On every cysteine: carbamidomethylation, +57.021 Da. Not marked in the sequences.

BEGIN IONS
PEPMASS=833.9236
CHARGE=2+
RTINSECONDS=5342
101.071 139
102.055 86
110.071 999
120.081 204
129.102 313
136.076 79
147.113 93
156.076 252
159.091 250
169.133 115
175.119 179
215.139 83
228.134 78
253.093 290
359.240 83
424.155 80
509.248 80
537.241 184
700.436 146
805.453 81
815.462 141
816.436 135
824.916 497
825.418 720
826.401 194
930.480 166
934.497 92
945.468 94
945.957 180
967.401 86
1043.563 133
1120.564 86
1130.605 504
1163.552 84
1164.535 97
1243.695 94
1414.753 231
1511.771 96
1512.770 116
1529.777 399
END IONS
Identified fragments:
ion	m/z
y1	175.119
y3	359.240
y6	700.436
y7	815.462
y8	930.480
y9	1043.563
y10	1130.605
y11	1243.695
y13	1414.753
y14	1529.777
b2	253.093
b4	424.155
b5	537.241
b9	967.401
y14-H2O	1511.771
a5	509.248
precursor-H2O²⁺	824.916
int. NI	228.134
Imm-E	102.055
Imm-H	110.071
precursor-H2O²⁺ M+1	825.418
y14-H2O M+1	1512.770
Match: HN[+0.9840]GNISLDDVIEIAR
Estimated probability: 0.99
Modified residues: deamidation on N2 | Bonds covered: 10 of 14 | Residues the ladder does not order: G3-N4, V10-E12, I13-A14

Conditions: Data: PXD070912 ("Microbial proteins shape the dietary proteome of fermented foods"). Experimental condition: material: tempeh; extract: SDS lysate, S-Trap tryptic peptides. Proteolytic enzyme: trypsin. These are HCD spectra acquired on Orbitrap Exploris 480.